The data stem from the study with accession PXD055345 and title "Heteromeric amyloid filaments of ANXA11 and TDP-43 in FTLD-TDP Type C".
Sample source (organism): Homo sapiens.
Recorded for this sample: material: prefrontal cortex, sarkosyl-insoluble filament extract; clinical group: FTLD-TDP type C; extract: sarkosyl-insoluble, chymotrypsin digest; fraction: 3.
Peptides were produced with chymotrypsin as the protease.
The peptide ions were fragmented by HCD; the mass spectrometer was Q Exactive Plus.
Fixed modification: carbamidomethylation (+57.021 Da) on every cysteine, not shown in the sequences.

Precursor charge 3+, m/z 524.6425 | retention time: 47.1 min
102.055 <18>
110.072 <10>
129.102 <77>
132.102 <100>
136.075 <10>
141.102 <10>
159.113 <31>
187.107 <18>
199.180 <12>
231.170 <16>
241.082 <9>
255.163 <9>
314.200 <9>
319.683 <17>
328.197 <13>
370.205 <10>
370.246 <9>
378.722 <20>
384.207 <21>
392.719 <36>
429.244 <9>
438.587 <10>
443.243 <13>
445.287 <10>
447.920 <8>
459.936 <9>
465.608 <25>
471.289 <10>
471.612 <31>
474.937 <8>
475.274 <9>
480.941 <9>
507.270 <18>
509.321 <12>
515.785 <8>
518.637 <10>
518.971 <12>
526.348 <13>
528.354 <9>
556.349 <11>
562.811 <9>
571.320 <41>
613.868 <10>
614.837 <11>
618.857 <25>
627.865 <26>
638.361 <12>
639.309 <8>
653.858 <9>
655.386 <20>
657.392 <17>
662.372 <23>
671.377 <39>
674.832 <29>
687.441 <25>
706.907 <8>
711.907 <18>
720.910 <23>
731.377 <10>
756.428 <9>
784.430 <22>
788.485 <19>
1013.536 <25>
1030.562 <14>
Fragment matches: 132.10 (y1 +L), 231.17 (y2 +V), 687.44 (y7), 788.49 (y8 +T), 526.35 (b4), 655.39 (b5 +E), 328.20 (b5^2+), 784.43 (b6 +E), 392.72 (b6^2+), 443.24 (b7^2+ +T), 1013.54 (b9 +GA), 507.27 (b9^2+), 571.32 (b10^2+ +K), 627.87 (b11^2+ +I), 671.38 (b12^2+ +S), 720.91 (b13^2+ +V), 509.32 (b4-NH3), 255.16 (b4-NH3^2+), 638.36 (b5-NH3), 319.68 (b5-NH3^2+), 384.21 (b6-NH3^2+), 562.81 (b10-NH3^2+), 618.86 (b11-H2O^2+), 662.37 (b12-H2O^2+), 711.91 (b13-H2O^2+), 518.64 (p-H2O^3+), 518.97 (p-NH3^3+), 159.11 (internal-SV-CO), 187.11 (internal-SV), 370.25 (internal-GAKI), 102.06 (imm(E))
Candidates, best first:
- KRLQEETGAKISVL: 99%
Mods: none; Monoisotopic mass: 1570.9043 Da; Precursor error: +0.9 ppm; Explained intensity: 60%; Backbone bonds with an ion: 9 of 13; From protein: KH domain-containing, RNA-binding, signal transduction-associated protein 1 (KHDRBS1, Q07666); Taxon: Homo sapiens; Measured neutral mass: 1570.906 Da; Order taken from the database: K1-Q4, G8-A9